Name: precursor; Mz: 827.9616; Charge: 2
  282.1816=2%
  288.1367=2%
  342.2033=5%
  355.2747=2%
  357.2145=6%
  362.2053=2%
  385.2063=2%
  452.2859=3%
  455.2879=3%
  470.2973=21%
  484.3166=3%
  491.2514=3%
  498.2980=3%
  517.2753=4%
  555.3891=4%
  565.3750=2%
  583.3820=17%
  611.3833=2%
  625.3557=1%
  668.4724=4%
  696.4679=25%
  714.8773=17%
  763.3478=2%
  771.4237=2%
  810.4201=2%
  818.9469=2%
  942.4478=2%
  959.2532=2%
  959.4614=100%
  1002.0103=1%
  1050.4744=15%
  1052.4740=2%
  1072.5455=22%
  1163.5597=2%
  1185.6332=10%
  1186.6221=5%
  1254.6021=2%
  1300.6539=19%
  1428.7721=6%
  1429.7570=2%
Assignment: LLKDLLPVMDNLDR (99%)
Monoisotopic mass: 1653.9124 Da | Cleavages seen: 8 of 13 | From protein: Protein GrpE (grpE, P95333) | Measured neutral mass: 1653.909 Da
Assigned peaks: 342.2033 = internal DLL, 355.2747 = b(3), 357.2145 = internal LKD, 452.2859 = b(4)-H2O, 470.2973 = b(4), 517.2753 = y(4), 555.3891 = a(5), 565.3750 = b(5)-H2O, 583.3820 = b(5), 668.4724 = a(6), 696.4679 = b(6), 714.8773 = y(12) 2+, 763.3478 = y(6), 771.4237 = y(13) 2+, 818.9469 = prec-H2O 2+, 942.4478 = y(8)-NH3, 959.4614 = y(8), 1072.5455 = y(9), 1185.6332 = y(10), 1300.6539 = y(11), 1428.7721 = y(12)

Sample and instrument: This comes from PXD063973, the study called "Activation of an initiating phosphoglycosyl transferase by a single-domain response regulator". The analysed material came from Myxococcus xanthus DK 1622. Sample conditions: strain: DK1622 background; material: cells. Proteolysis was carried out with trypsin. Fragmentation was carried out by HCD, with Orbitrap Exploris 480 as the instrument.